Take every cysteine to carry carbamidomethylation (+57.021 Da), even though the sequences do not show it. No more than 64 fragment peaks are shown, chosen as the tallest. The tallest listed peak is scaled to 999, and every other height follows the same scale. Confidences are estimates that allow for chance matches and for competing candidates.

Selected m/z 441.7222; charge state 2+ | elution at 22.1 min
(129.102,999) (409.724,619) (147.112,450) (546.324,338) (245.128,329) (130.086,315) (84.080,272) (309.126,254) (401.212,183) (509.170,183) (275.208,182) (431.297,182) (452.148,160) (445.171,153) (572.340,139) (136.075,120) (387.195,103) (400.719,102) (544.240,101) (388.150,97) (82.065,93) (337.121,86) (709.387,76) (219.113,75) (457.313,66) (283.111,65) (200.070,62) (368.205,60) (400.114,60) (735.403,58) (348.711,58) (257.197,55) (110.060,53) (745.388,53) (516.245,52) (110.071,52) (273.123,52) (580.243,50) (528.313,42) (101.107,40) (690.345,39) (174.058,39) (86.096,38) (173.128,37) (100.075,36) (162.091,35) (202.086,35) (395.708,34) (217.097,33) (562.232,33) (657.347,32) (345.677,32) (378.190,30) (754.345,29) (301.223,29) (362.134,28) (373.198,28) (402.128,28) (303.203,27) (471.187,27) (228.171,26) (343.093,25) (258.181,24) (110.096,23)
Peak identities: 147.112 (y1), 275.208 (y2), 431.297 (y4), 546.324 (y5), 709.387 (y6), 174.058 (b1), 337.121 (b2), 452.148 (b3), 509.170 (b4), 129.102 (y1-H2O), 130.086 (y1-NH3), 257.197 (y2-H2O), 258.181 (y2-NH3), 528.313 (y5-H2O), 273.123 (b2-CH4SO), 388.150 (b3-CH4SO), 445.171 (b4-CH4SO), 544.240 (b5-CH4SO), 309.126 (a2), 409.724 (parent-CH4SO²⁺), 84.080 (immonium K-NH3), 101.107 (immonium K), 136.075 (immonium Y)
Sequence: [Delta:H(2)C(2)]-M[Oxidation]YDGVKK
P(correct): 90%
Mass error: -2.1 ppm; Explained intensity: 67%; Bond coverage: 6 of 6; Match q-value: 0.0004; Measured neutral mass: 881.430 Da; Residues the ladder does not order: none

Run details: Taxon: Prevotella intermedia ATCC 25611 = DSM 20706. The enzyme used for digestion was trypsin. Mass spectrometer used: Orbitrap Fusion Lumos.